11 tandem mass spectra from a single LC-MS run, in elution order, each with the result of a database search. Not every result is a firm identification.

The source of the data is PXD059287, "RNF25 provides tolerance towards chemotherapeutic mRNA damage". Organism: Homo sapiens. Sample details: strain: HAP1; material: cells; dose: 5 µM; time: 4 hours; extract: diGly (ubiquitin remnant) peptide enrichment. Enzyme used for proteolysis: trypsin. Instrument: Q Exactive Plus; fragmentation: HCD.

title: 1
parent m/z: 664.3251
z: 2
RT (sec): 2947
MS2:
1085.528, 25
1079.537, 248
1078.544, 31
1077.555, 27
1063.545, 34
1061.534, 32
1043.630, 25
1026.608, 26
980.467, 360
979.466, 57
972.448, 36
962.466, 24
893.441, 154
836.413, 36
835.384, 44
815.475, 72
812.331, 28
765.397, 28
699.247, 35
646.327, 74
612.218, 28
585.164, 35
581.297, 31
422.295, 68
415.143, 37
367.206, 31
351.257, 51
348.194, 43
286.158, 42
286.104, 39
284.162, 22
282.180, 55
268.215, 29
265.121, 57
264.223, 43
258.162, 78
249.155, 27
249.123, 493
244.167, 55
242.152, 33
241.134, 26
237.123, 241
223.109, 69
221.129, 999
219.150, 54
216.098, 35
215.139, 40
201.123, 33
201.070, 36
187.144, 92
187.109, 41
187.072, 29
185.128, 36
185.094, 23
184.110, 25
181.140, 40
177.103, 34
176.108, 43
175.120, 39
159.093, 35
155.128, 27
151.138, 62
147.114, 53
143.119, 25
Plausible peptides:
1. TFVSGAC[+125.0477]DASIK[+4.0251], very likely
Interpreted peaks: 151.138: y1, 187.072: int(DA), 187.109: int(VS), 201.123: int(SI), 216.098: int(SGA), 221.129: a2, 249.123: b2, 264.223: y2, 348.194: b3, 351.257: y3, 422.295: y4, 836.413: y7, 893.441: y8, 962.466: y9-H2O, 980.467: y9, 1061.534: y10-H2O, 1079.537: y10

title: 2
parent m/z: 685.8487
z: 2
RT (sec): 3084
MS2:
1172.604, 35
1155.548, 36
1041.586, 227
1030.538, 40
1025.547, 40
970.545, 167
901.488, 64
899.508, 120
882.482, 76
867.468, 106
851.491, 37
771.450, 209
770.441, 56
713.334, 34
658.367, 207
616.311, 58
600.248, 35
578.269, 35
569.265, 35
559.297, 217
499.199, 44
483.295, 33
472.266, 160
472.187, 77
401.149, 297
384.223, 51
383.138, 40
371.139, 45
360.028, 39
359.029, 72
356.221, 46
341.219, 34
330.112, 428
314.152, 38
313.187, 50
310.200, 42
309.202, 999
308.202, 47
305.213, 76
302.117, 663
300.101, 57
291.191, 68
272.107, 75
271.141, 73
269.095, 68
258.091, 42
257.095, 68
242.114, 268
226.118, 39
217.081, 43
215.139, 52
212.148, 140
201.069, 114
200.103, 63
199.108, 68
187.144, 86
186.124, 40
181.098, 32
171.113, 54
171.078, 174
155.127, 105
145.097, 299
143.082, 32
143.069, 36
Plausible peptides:
1. TC[+125.0477]AAQLVSYPGK[+8.0142], very likely
Interpreted peaks: 143.082: int(AA), 155.127: y1, 200.103: int(AQ), 212.148: y2, 271.141: int(AAQ), 272.107: int(C[+125.0477]A-CO), 291.191: y3-H2O, 300.101: int(C[+125.0477]A), 302.117: a2, 309.202: y3, 313.187: int(AQL), 330.112: b2, 341.219: int(QLV), 371.139: int(C[+125.0477]AA), 383.138: b3-H2O, 384.223: int(AAQL), 401.149: b3, 472.187: b4, 472.266: y4, 499.199: int(C[+125.0477]AAQ), 559.297: y5, 600.248: b5, 658.367: y6, 713.334: b6, 771.450: y7, 882.482: y8-NH3, 899.508: y8, 970.545: y9, 1041.586: y10

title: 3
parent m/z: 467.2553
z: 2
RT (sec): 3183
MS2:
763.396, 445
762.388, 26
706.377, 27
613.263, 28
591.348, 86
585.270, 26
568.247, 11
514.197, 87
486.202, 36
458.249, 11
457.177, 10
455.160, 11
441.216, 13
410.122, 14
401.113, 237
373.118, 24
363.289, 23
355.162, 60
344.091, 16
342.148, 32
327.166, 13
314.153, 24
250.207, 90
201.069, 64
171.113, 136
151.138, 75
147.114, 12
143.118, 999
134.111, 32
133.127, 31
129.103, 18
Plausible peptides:
1. GLGDC[+125.0477]LVK[+4.0251], very likely
Interpreted peaks: 133.127: y1-H2O, 134.111: y1-NH3, 143.118: a2, 151.138: y1, 171.113: b2, 250.207: y2, 314.153: int(C[+125.0477]L-CO), 342.148: int(C[+125.0477]L), 344.091: int(DC[+125.0477]), 363.289: y3, 401.113: int(GDC[+125.0477]), 441.216: int(C[+125.0477]LV), 457.177: int(DC[+125.0477]L), 458.249: parent-H2O(2+), 514.197: int(LGDC[+125.0477]), 591.348: y4, 706.377: y5, 763.396: y6

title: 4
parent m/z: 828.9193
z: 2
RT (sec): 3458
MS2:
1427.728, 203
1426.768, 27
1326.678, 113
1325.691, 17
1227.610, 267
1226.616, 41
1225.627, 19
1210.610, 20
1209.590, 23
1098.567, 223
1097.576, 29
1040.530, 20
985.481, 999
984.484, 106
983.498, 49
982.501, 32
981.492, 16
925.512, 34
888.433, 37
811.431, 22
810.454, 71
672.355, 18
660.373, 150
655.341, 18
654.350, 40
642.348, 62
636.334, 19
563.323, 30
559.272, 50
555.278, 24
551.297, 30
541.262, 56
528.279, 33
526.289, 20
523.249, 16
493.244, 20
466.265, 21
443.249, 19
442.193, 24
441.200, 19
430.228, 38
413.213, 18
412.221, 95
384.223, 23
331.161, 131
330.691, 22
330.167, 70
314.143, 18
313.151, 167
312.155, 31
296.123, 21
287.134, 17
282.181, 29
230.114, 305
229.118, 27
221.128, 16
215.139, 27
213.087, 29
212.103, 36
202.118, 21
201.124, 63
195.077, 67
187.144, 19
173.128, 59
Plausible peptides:
1. TQTVELPC[+125.0477]PPPSPR[+10.0083], very likely
Interpreted peaks: 173.128: int(TV-CO), 201.124: int(TV), 202.118: a2, 212.103: b2-H2O, 213.087: b2-NH3, 229.118: int(VE), 230.114: b2, 282.181: y2, 312.155: int(TVE-H2O), 313.151: b3-H2O, 330.167: int(TVE), 331.161: b3, 412.221: b4-H2O, 430.228: b4, 443.249: int(TVEL), 466.265: y4, 493.244: y8(2+), 541.262: b5-H2O, 559.272: b5, 563.323: y5, 654.350: b6-H2O, 660.373: y6, 672.355: b6, 888.433: y7, 985.481: y8, 1098.567: y9, 1209.590: y10-H2O, 1227.610: y10, 1326.678: y11, 1427.728: y12

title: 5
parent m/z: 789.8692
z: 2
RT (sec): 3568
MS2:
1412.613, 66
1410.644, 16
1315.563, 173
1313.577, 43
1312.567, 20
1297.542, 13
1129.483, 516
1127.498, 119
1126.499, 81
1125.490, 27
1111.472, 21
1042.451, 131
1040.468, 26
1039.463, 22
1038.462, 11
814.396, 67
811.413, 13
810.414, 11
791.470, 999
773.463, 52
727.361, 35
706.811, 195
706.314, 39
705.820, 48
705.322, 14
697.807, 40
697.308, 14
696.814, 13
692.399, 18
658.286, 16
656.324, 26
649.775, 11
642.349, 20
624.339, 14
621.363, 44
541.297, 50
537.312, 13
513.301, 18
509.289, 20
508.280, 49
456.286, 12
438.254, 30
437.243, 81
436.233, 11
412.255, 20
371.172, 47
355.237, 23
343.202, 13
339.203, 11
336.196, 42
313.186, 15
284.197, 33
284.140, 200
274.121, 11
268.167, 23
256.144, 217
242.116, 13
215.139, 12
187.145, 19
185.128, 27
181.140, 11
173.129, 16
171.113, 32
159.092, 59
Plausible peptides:
1. GLPWSC[+125.0477]SADEVQR[+6.0201], likely
Interpreted peaks: 159.092: immonium W, 171.113: b2, 181.140: y1, 268.167: b3, 436.233: b4-H2O, 537.312: y4, 810.414: y7, 1038.462: y8, 1125.490: y9

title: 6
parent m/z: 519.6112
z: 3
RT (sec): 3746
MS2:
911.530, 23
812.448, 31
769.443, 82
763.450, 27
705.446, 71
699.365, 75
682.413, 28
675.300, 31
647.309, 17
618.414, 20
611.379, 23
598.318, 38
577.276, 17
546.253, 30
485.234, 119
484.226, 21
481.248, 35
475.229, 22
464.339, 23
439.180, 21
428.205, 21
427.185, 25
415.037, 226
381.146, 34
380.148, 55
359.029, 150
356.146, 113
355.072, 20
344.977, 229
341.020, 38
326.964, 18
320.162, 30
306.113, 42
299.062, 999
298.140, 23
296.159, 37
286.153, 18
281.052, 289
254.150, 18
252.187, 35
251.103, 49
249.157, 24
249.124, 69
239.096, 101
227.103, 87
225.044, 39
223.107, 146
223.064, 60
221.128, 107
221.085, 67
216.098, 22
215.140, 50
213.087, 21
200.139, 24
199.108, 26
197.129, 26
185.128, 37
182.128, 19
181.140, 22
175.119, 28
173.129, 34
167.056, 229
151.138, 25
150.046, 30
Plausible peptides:
1. TFAPEEISAM[+15.9949]VLTK[+4.0251], very likely
Interpreted peaks: 151.138: y1, 221.128: a2, 249.124: b2, 252.187: y2, 320.162: b3, 464.339: y4, 546.253: b5, 611.379: y5, 618.414: y6-CH4SO, 647.309: a6, 675.300: b6, 682.413: y6, 705.446: y7-CH4SO, 769.443: y7

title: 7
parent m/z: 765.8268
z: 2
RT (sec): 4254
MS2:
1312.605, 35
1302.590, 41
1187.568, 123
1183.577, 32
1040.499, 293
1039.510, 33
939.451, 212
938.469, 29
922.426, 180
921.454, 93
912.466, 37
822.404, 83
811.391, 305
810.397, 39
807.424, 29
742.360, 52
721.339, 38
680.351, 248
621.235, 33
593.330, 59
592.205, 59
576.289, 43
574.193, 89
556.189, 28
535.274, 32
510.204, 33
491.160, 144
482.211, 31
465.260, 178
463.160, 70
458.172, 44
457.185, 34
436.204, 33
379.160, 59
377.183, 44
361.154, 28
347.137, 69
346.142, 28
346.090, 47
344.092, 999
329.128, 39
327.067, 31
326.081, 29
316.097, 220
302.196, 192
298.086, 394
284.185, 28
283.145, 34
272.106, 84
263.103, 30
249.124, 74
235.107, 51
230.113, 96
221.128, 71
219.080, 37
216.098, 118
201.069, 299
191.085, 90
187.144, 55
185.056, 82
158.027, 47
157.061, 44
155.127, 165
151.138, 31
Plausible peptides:
1. C[+125.0477]DFTQMSQYFK[+8.0142], very likely
Interpreted peaks: 155.127: y1, 191.085: int(MS-CO), 201.069: a1, 216.098: int(SQ), 219.080: int(MS), 221.128: int(FT-CO), 230.113: int(TQ), 235.107: int(DF-CO), 249.124: int(FT), 263.103: int(DF), 284.185: y2-H2O, 302.196: y2, 316.097: a2, 326.081: b2-H2O, 329.128: int(QMS-H2O), 344.092: b2, 347.137: int(QMS), 361.154: int(TQM), 377.183: int(FTQ), 379.160: int(SQY), 465.260: y3, 491.160: b3, 510.204: int(MSQY), 574.193: b4-H2O, 576.289: y4-NH3, 592.205: b4, 680.351: y5, 811.391: y6, 922.426: y7-NH3, 939.451: y7, 1040.499: y8, 1187.568: y9, 1302.590: y10

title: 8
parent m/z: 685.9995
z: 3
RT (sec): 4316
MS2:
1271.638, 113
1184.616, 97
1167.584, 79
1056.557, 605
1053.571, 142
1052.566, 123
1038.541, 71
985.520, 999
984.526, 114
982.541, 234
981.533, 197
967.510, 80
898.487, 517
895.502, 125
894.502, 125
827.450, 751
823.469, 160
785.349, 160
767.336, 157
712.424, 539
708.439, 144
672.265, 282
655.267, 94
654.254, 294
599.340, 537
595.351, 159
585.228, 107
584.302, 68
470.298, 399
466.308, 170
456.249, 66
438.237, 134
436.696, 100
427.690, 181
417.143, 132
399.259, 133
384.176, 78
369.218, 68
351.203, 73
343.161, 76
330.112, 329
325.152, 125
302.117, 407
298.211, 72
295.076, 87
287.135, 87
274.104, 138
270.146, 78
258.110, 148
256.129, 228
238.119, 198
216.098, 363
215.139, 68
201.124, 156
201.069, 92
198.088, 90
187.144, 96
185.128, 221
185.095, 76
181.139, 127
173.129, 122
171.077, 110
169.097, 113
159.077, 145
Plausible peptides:
1. TC[+125.0477]SPASLSQASADLEATLR[+10.0083], very likely
Interpreted peaks: 159.077: int(AS), 169.097: int(PA), 173.129: int(SL-CO), 185.128: y1, 187.144: int(TL-CO), 198.088: int(SQ-H2O), 201.124: int(SL), 215.139: int(TL), 216.098: int(SQ), 238.119: int(SPA-H2O), 256.129: int(SPA), 274.104: int(SAD), 287.135: int(SQA), 298.211: y2, 302.117: a2, 330.112: b2, 343.161: int(SPAS), 399.259: y3, 417.143: b3, 456.249: int(PASLS), 470.298: y4, 584.302: y11-NH3(2+), 599.340: y5, 654.254: b6-H2O, 672.265: b6, 712.424: y6, 767.336: b7-H2O, 785.349: b7, 827.450: y7, 898.487: y8, 967.510: y9-H2O, 985.520: y9, 1038.541: y10-H2O, 1056.557: y10, 1167.584: y11-NH3, 1184.616: y11, 1271.638: y12

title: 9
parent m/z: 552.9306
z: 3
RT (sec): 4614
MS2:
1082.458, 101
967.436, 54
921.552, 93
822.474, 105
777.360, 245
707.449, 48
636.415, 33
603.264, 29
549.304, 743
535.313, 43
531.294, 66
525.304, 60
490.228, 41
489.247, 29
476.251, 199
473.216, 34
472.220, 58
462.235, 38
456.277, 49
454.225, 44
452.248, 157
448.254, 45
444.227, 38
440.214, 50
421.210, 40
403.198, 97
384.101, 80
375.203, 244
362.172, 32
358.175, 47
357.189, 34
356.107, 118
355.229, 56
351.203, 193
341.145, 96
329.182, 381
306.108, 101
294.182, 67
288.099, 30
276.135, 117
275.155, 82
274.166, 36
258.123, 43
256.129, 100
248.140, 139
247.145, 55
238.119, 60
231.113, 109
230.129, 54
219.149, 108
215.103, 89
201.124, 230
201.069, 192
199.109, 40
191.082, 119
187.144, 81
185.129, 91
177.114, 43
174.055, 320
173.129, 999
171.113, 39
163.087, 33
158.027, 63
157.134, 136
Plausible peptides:
1. SIQFVDW[+3.9949]C[+125.0477]PTGFK, toss-up
Interpreted peaks: 171.113: int(PT-CO), 173.129: a2, 199.109: int(PT), 201.124: b2, 215.103: int(VD), 219.149: int(FV-CO), 238.119: int(PTG-H2O), 247.145: int(FV), 248.140: int(QF-CO), 256.129: int(PTG), 275.155: y5(2+), 276.135: int(QF), 294.182: y2, 306.108: int(DW[+3.9949]), 329.182: b3, 351.203: y3, 362.172: int(FVD), 375.203: int(QFV), 403.198: int(PTGF), 448.254: a4, 452.248: y4, 476.251: b4, 490.228: int(QFVD), 531.294: y5-H2O, 549.304: y5, 777.360: y6, 967.436: y7, 1082.458: y8

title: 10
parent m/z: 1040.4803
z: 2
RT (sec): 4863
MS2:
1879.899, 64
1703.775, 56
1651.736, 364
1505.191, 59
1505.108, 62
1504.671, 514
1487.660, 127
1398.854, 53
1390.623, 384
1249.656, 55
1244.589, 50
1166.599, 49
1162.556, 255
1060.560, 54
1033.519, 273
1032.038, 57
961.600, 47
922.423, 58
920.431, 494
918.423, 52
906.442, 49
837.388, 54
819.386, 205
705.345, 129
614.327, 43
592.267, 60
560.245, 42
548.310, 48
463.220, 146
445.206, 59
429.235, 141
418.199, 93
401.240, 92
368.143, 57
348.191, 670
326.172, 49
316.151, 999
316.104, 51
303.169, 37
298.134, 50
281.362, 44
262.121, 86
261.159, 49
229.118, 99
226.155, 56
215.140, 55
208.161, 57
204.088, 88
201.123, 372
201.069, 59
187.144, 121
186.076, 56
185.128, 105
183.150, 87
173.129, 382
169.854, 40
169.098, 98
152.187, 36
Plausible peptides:
1. SLDLFNC[+125.0477]EITNLEDYR[+10.0083], very likely
Interpreted peaks: 173.129: a2, 185.128: y1, 187.144: int(IT-CO), 201.123: b2, 215.140: int(IT), 229.118: int(LD), 261.159: int(LF), 262.121: int(FN), 316.151: b3, 348.191: y2, 401.240: a4, 429.235: b4, 445.206: y3-H2O, 463.220: y3, 592.267: y4, 705.345: y5, 819.386: y6, 920.431: y7, 1033.519: y8, 1162.556: y9, 1390.623: y10, 1504.671: y11, 1651.736: y12

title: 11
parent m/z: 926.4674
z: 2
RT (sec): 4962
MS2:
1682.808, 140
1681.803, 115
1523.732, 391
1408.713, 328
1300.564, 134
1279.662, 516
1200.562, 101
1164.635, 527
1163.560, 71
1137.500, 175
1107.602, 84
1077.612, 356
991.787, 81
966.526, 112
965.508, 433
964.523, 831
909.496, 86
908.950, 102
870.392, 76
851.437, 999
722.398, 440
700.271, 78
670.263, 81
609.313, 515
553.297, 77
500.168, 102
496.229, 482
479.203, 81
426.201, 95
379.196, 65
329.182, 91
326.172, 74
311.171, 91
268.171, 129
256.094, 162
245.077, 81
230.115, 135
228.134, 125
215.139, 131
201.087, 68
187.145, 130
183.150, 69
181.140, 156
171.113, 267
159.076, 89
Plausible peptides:
1. GLGTDEDSLIEIIC[+125.0477]SR[+6.0201], very likely
Interpreted peaks: 159.076: int(GT), 171.113: b2, 181.140: y1, 228.134: b3, 245.077: int(DE), 268.171: y2, 311.171: b4-H2O, 329.182: b4, 426.201: b5-H2O, 479.203: y3-NH3, 496.229: y3, 609.313: y4, 670.263: b7-H2O, 722.398: y5, 851.437: y6, 870.392: b9-H2O, 964.523: y7, 1077.612: y8, 1164.635: y9, 1279.662: y10, 1408.713: y11, 1523.732: y12, 1681.803: y14, 1682.808: y14+i